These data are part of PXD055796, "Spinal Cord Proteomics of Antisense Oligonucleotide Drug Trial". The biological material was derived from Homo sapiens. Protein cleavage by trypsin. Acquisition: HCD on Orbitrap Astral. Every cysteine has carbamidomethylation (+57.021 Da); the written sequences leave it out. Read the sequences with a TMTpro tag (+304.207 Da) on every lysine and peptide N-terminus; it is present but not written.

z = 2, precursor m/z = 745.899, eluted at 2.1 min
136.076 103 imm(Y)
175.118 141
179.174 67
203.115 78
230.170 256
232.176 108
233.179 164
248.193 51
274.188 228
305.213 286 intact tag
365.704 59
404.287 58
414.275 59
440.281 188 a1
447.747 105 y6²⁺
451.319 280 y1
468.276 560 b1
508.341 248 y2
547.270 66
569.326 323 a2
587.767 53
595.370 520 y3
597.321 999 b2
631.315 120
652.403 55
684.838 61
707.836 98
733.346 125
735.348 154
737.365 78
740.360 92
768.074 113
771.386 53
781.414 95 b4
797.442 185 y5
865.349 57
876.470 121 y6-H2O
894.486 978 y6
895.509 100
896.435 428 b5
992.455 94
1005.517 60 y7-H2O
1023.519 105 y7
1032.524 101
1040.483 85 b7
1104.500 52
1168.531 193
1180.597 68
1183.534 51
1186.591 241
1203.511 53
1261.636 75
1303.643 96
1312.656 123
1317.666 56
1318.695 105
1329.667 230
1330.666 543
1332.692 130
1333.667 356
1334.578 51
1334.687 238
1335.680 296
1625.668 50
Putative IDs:
- YEPSDSGK: confident
Molecular formula: C53[13C]14H105N11[15N]4O22 | Calculated mass: 1489.7910 Da | Explained intensity: 50% | Protein: 1-phosphatidylinositol 4,5-bisphosphate phosphodiesterase delta-4 (PLCD4, Q9BRC7) | Protein's organism: Homo sapiens | Stretches of unproven order: none